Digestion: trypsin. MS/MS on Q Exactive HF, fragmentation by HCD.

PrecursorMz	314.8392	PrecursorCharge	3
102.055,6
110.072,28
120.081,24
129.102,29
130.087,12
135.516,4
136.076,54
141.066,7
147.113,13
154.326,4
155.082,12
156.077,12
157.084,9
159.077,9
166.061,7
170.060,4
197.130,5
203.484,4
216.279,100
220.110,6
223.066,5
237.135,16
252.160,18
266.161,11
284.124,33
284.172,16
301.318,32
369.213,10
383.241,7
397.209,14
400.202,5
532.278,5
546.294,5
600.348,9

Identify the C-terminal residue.
K, that is, lysine.

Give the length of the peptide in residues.
It has 8 residues.

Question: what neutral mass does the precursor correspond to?
Multiplying (m/z − 1.00728) by 3 gives a neutral mass of 941.496 Da.

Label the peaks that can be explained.
147.11 y1 | 284.17 y2 | 383.24 y3 | 155.08 b2 | 284.12 b3 | 397.21 b4 | 129.10 y1-H2O | 130.09 y1-NH3 | 266.16 y2-H2O | 369.21 a4 | 102.06 immonium E | 110.07 immonium H | 136.08 immonium Y

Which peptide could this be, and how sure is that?
#1 PGELYVHK: 99%

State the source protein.
NAD(P) transhydrogenase, mitochondrial (Nnt, Q61941), residues 359 to 366.

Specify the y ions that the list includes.
y1, y2 and y3.

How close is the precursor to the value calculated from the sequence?
Compared with the calculated m/z (314.8396), the error amounts to -1.4 ppm.